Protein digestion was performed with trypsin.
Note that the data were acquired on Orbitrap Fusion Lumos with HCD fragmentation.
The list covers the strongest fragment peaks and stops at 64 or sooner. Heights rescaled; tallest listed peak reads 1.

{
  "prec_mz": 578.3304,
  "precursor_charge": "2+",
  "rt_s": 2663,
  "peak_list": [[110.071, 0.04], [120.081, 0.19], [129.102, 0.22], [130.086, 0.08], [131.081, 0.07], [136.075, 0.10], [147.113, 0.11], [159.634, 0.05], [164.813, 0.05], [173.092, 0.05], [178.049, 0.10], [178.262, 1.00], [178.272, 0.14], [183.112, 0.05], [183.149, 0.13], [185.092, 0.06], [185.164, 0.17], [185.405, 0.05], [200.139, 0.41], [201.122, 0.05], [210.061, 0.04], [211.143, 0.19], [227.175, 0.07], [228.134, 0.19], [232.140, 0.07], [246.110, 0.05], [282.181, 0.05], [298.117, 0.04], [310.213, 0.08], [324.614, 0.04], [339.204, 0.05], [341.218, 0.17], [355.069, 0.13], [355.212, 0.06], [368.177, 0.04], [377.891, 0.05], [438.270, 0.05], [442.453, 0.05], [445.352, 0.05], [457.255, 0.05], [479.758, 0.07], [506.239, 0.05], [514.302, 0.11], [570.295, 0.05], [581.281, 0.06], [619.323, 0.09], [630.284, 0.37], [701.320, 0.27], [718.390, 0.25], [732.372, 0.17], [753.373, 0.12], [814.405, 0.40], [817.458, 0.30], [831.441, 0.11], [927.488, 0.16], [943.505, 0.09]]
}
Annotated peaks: {"817.458": "y7", "718.390": "y6", "129.102": "y1-H2O", "514.302": "y9^2", "147.113": "y1", "619.323": "y5", "130.086": "y1-NH3", "438.270": "b5", "506.239": "y4", "339.204": "b4"}
Likeliest peptide: GAPLVVIC[+71.0371]QGK 70%